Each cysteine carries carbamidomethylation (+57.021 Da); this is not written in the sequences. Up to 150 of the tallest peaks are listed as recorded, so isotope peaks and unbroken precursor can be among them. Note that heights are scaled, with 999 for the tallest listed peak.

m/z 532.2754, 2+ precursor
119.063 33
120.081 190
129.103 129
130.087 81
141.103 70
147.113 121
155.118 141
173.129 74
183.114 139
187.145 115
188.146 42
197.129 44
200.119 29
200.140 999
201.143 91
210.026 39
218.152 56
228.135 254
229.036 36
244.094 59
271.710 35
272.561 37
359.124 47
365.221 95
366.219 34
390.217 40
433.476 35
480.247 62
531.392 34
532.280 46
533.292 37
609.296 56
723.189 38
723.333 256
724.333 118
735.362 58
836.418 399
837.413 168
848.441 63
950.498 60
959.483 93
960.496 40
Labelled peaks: 147.113 = y1 +K; 218.152 = y2 +A; 365.221 = y3 +F; 480.247 = y4 +D; 609.296 = y5 +E; 723.333 = y6 +N; 836.418 = y7 +L; 228.135 = b2 +NI; 129.103 = y1-H2O; 130.087 = y1-NH3; 200.140 = a2; 532.280 = prec++; 244.094 = int. NE; 359.124 = int. NED; 120.081 = F immonium; 201.143 = a2 iso1; 724.333 = y6 iso1
Match: NILNEDFAK [99%]
Molecular formula: C47H74N12O16
Mass error: +1.6 ppm
Bond coverage: 7 of 8
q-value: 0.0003
Order taken from the database: N1-I2

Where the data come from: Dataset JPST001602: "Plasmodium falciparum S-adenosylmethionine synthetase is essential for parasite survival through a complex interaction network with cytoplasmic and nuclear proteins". Recorded for this sample: organism: Plasmodium falciparum; strain: NF54; extract: streptavidin pull-down of biotinylated proteins; method: nanoLC-MS/MS Orbitrap Exploris 480 DDA positive mode. Enzyme used for proteolysis: trypsin. Spectra were acquired by HCD fragmentation.